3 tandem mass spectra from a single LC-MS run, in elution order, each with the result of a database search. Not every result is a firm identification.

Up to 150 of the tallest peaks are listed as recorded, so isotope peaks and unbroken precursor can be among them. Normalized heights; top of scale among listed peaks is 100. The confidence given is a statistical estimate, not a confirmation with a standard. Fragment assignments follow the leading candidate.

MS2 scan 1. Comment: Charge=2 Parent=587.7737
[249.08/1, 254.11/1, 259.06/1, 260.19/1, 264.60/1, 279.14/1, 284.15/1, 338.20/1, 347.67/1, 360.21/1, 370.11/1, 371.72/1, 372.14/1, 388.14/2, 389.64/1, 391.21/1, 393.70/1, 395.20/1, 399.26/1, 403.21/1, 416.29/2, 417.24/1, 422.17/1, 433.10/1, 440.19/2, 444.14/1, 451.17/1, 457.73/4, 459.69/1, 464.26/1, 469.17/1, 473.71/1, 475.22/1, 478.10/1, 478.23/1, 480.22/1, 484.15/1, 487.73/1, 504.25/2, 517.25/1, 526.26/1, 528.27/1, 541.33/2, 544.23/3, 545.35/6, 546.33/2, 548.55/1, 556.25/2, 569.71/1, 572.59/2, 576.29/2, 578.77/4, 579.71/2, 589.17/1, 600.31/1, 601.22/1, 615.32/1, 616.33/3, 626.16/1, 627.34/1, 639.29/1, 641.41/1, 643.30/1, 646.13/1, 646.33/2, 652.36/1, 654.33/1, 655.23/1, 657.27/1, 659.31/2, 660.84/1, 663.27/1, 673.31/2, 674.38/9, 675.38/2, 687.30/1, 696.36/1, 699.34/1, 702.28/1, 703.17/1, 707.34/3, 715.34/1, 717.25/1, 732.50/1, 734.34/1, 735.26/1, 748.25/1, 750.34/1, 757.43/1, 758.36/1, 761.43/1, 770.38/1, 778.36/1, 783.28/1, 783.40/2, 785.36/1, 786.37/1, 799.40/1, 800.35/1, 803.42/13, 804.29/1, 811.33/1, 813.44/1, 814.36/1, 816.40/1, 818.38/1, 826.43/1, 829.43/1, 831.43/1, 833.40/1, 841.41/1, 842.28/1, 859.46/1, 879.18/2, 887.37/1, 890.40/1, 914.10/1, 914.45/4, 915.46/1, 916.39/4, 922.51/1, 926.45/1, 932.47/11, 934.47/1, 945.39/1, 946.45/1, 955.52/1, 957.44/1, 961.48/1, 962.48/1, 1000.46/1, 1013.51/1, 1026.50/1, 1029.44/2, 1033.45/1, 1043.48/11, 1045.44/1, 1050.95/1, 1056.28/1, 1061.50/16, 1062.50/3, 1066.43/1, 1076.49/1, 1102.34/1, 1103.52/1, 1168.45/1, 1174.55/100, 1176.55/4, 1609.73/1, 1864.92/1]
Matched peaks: none made
Peptide candidates: unknown

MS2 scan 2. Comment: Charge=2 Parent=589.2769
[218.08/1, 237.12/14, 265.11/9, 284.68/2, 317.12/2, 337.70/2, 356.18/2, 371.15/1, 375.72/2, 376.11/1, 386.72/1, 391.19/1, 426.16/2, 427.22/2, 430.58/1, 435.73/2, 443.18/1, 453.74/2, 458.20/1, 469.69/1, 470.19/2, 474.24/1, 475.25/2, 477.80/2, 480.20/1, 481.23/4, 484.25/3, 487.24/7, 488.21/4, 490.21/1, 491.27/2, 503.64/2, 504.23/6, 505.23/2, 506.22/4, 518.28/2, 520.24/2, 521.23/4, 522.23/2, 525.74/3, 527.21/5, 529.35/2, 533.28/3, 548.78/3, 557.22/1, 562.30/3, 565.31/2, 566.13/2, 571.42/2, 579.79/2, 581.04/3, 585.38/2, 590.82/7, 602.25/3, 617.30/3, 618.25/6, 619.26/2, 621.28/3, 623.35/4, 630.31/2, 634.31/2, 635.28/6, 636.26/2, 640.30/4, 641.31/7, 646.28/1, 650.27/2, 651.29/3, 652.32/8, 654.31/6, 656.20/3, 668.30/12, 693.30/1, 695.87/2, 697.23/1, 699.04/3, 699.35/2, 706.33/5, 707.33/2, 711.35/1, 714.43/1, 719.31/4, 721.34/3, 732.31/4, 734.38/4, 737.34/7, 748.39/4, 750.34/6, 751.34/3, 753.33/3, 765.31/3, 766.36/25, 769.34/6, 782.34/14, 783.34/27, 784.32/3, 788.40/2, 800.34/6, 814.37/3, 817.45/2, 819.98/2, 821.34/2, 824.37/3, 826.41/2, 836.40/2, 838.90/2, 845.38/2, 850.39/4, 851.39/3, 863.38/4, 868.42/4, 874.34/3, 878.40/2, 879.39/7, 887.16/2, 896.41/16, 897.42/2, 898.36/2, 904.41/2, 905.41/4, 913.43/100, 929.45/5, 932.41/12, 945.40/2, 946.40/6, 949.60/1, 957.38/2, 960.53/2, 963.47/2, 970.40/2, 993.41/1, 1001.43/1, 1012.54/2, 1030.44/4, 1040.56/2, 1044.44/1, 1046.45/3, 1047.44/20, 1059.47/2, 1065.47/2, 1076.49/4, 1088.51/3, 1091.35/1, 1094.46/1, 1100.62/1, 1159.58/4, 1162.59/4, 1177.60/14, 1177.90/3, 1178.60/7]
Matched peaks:
| m/z | ion |
|---|---|
| 766.36 | y6 |
| 913.43 | y7 +F |
| 1076.49 | y8 +Y |
| 265.11 | b2 +TY |
| 527.21 | b4 +FD |
| 769.34 | b6 +KN |
| 932.41 | b7 +Y |
| 1046.45 | b8 +N |
| 391.19 | y3-H2O |
| 505.23 | y4-H2O |
| 506.22 | y4-NH3 |
| 634.31 | y5-NH3 |
| 896.41 | y7-NH3 |
| 1059.47 | y8-NH3 |
| 458.20 | b7-NH3²⁺ |
| 237.12 | a2 |
| 904.41 | a7 |
| 426.16 | int(YFD) |
| 520.24 | int(KNYN) |
| 521.23 | int(DKNY) |
| 522.23 | int(DKNY) 13C |
| 897.42 | y7-NH3 13C |
Peptide candidates:
- TYFDKNYNL: almost certain
Precursor error: -5.0 ppm; Order not fixed by the main ion series: K5-N6

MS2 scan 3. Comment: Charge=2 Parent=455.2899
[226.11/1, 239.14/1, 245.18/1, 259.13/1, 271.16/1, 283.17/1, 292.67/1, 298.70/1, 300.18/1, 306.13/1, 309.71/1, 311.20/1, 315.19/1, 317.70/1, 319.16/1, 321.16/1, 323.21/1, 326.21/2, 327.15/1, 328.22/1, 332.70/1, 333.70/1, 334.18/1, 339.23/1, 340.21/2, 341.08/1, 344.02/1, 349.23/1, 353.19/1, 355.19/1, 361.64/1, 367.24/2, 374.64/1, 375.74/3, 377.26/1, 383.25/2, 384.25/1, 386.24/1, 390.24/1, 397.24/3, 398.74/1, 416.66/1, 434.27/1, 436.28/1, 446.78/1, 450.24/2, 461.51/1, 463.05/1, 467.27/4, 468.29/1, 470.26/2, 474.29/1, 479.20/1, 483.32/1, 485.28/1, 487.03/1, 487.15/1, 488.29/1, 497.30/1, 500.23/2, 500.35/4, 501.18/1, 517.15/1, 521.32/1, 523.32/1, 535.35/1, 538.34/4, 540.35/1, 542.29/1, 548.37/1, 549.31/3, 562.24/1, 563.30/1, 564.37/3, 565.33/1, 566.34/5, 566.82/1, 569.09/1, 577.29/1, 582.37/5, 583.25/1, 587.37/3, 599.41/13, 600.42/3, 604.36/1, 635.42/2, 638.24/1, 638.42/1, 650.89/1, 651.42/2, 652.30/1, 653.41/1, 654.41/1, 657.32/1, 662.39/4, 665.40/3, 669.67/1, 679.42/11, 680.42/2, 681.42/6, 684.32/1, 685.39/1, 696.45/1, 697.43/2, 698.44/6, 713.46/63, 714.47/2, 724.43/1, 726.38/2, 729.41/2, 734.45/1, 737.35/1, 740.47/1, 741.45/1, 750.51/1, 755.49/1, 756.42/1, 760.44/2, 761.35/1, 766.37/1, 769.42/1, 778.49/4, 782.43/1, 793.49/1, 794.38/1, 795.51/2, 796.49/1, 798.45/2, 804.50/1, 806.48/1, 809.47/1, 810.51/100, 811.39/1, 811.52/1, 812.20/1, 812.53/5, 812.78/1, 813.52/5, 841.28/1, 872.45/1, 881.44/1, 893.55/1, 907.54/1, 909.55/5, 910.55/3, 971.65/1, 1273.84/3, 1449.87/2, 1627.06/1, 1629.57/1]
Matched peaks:
| m/z | ion |
|---|---|
| 500.35 | y4 |
| 599.41 | y5 +V |
| 713.46 | y6 +N |
| 810.51 | y7 +P |
| 566.34 | b5 |
| 665.40 | b6 +V |
| 778.49 | b7 +L |
| 483.32 | y4-NH3 |
| 793.49 | y7-NH3 |
| 549.31 | b5-NH3 |
| 283.17 | a3 |
| 538.34 | a5 |
| 446.78 | prec-NH3²⁺ |
| 467.27 | int(PNVR) |
| 679.42 | int(PNVRVL) |
| 600.42 | y5 13C |
| 680.42 | int(PNVRVL) 13C |
| 714.47 | y6 13C |
| 811.52 | y7 13C |
Peptide candidates:
- VPNVRVLL: almost certain
Precursor error: -17.0 ppm; Order not fixed by the main ion series: none

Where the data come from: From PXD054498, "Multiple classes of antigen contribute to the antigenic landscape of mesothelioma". Material from Homo sapiens was analysed. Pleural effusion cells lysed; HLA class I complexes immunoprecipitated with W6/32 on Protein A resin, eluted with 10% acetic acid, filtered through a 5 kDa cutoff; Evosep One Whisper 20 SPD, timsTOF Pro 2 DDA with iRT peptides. The sample: material: pleural effusion cells; clinical group: epithelioid malignant pleural mesothelioma; extract: HLA class I peptides (W6/32 immunoprecipitation). Data were acquired on peptides that had not been treated with a protease. What were the spectra measured on? Bruker Daltonics timsTOF series.